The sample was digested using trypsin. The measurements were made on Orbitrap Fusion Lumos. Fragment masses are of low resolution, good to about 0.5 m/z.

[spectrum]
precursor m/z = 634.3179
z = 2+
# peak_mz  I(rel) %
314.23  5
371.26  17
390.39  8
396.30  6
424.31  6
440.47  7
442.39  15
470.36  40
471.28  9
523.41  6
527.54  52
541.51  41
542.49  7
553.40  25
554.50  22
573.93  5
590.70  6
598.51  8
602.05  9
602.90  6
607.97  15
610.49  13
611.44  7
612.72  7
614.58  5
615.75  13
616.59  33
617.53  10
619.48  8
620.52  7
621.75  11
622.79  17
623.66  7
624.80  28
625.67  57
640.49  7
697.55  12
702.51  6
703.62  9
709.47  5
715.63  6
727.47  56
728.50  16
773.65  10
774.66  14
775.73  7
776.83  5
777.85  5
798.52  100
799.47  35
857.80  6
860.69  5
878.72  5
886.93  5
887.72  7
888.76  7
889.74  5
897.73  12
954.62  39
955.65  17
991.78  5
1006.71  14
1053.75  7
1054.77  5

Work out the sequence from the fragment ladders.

Precursor m/z = 634.3179, charge = 2+, neutral mass = 1266.621 Da.

We read the y series from the C-terminus, starting from water plus a proton (19.018):
y 390.39: +371.37 = a gap, left open
y 553.40: +163.01 = Y
y 640.49: +87.09 = S
y 727.47: +86.98 = S
y 798.52: +71.05 = A
y 954.62: +156.10 = a mass that would fit R, or G + V
y 1053.75: +99.13 = V
The whole peptide (MH+) lies 213.88 above the last y ion, matching a mass that would fit D + V, or L/I + T

b series, read from the N-terminus, starting from a proton (1.007):
b 314.23: +313.22 = a gap, left open
b 371.26: +57.03 = G
b 470.36: +99.10 = V
b 541.51: +71.15 = A
b 715.63: +174.12 = a mass that would fit A + C, or S + S
b 1006.71: +291.08 = a mass that would fit K/Q + Y
Last b ion to MH+ minus water: 242.91 = a mass that would fit D + K/Q, or E + N, or G + W, or R + S

Across the two ladders, b 1006.71 to the complement of y 390.39: 128.46 = K/Q

These singly charged ions give only part of the sequence: <213.88>VGVASSY(K/Q)<242.91>.

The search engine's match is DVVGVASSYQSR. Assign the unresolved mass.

213.88 = DV (calculated 214.095)
242.91 = SR (calculated 243.133)
Peptide mass: 1266.620 Da (calculated).

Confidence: 99%
Ion assignments: y3+ = 390.39 | y4+ = 553.40 | y5+ = 640.49 | y6+ = 727.47 | y7+ = 798.52 | y9+ = 954.62 | y10+ = 1053.75 | y10++ = 527.54 | b3+ = 314.23 | b4+ = 371.26 | b5+ = 470.36 | b6+ = 541.51 | b8+ = 715.63 | b10+ = 1006.71 | y6-H2O+ = 709.47 | b6-H2O+ = 523.41 | b7-H2O+ = 610.49 | b8-H2O+ = 697.55 | b9-H2O+ = 860.69 | a5+ = 442.39 | prec-H2O++ = 625.67 | b5+ M+1 = 471.28 | b6+ M+1 = 542.49 | b7-H2O+ M+1 = 611.44 | y6+ M+1 = 728.50 | y7+ M+1 = 799.47 | y9+ M+1 = 955.65 | y10+ M+1 = 1054.77